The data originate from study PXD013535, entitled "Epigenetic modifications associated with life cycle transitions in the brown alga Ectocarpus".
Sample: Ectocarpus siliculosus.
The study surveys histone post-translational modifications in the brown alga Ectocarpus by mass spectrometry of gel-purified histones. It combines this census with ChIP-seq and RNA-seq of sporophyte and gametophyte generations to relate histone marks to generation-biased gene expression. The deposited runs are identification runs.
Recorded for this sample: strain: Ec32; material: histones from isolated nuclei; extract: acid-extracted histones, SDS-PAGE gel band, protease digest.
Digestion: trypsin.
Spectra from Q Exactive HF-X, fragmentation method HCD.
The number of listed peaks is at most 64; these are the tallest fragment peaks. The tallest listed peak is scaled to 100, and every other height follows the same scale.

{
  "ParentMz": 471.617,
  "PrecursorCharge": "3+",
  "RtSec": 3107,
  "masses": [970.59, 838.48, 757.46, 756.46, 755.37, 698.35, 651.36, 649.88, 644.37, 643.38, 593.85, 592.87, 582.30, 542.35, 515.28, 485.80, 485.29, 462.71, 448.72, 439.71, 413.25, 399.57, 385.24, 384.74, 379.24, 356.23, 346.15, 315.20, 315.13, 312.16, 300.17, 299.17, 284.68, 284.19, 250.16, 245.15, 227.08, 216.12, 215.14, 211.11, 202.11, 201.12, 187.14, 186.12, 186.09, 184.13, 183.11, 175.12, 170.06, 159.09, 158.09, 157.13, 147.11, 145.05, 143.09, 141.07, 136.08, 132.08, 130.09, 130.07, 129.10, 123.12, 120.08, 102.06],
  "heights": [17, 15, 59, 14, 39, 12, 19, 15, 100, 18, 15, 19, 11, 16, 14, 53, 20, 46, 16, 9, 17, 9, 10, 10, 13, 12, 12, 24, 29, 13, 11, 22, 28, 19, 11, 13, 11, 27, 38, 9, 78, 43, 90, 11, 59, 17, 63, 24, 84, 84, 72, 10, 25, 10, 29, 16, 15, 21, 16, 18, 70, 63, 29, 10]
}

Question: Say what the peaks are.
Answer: y(1) +K at 147.11; y(3) +PA at 315.20; y(5) +AE at 515.28; y(6) +K at 643.38; y(7) +L at 756.46; y(9) +TL at 970.59; y(9)^2 at 485.80; y(10)^2 +I at 542.35; y(11)^2 +T at 592.87; y(1)-18 at 129.10; y(1)-17 at 130.09; b(2)-18 at 211.11; b(3)-18 at 312.16; a(1) at 102.06; a(2) at 201.12

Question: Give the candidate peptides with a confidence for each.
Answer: EVTITLLKAEPAK, almost certain

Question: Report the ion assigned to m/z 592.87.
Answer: Assignment for m/z 592.87: y(11)^2, i.e. the last 11 residues (TITLLKAEPAK), charge 2+.